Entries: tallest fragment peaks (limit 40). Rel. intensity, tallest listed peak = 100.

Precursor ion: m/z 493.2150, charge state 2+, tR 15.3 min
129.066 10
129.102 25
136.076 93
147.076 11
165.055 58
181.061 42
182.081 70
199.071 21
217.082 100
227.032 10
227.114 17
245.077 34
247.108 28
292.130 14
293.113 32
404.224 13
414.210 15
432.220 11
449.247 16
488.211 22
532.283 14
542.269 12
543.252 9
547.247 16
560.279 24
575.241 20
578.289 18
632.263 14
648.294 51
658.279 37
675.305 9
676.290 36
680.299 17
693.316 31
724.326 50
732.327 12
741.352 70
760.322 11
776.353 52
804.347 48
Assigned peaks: 136.076 imm Y, 182.081 y1, 217.082 a2, 245.077 b2, 292.130 y2-H2O, 293.113 y2-NH3, 432.220 int. SRST, 488.211 b4, 547.247 a5, 575.241 b5, 648.294 a6, 658.279 b6-H2O, 676.290 b6, 724.326 y6-NH3, 741.352 y6, 776.353 a7, 804.347 b7
Plausible peptides:
1. DESRSTQY: very strong
Modifications: none; Calculated mass: 984.4149 Da; Share of listed intensity explained: 63%; Bond coverage: 5 of 7; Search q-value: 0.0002; Protein: RuvB-like 2 (RUVBL2, Q9Y230); Organism: Homo sapiens

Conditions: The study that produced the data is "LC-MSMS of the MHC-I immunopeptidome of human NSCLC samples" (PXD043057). The sample analysed here came from Homo sapiens. Sample preparation did not include digestion with a protease. The measurements were made on orbitrap.